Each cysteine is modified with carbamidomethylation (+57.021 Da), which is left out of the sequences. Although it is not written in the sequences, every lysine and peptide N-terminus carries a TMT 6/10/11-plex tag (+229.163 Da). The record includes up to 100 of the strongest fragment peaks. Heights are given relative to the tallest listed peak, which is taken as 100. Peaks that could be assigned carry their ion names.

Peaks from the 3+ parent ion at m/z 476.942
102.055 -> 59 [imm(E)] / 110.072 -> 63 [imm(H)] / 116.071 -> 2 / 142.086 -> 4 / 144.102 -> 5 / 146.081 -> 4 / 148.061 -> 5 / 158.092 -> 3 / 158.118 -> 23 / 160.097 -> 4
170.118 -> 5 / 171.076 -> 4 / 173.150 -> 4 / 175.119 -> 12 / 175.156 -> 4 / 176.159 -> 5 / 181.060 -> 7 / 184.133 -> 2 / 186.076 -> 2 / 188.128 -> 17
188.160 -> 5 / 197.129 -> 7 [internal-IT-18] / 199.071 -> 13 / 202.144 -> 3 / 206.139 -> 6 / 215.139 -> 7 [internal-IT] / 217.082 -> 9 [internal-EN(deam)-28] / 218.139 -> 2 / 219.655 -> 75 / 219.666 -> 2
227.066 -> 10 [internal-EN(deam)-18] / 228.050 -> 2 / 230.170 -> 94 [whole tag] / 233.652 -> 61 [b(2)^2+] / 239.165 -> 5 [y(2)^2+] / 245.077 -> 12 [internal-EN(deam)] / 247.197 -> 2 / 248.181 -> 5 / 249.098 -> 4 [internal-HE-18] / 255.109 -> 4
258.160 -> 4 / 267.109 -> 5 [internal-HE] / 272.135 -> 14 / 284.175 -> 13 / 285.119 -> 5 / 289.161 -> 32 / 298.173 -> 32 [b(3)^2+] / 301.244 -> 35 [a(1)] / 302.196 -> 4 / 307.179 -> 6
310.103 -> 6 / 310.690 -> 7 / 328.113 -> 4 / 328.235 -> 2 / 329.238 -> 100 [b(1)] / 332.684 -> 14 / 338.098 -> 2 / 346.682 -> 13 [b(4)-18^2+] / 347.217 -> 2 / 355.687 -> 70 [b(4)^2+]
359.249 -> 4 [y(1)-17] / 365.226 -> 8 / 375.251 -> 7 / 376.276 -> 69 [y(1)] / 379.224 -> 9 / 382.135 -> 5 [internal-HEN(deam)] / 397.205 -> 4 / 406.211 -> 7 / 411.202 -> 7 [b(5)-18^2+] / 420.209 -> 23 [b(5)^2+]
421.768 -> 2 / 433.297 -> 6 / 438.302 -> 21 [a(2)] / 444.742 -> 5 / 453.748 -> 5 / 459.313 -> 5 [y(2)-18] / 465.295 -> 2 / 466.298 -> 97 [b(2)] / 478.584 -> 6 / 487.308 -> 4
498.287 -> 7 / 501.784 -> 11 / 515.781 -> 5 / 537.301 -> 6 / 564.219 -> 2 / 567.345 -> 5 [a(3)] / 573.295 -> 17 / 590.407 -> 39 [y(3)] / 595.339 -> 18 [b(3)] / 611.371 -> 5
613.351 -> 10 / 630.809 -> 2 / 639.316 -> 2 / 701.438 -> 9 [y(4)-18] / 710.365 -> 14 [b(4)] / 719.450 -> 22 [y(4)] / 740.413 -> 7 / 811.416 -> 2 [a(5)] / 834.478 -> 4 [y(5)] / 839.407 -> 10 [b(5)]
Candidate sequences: {"VHEN(deam)EITK": 0.99}
Molecular formula: C57[13C]8H107N13[15N]2O20
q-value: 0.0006
Observed mass: 1427.804 Da

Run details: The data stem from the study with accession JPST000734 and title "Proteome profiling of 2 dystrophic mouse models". The sample was taken from Mus musculus. Experimental condition: strain: C57BL/6 background; material: tibialis anterior muscle; health: mixed: healthy and Duchenne muscular dystrophy models; multiplexed genotypes: wild type, mdx, mdx52 (3 mice each); fraction: IEF fraction 55. Digest: trypsin. Peptides were fragmented with HCD and the spectra were recorded on Q Exactive.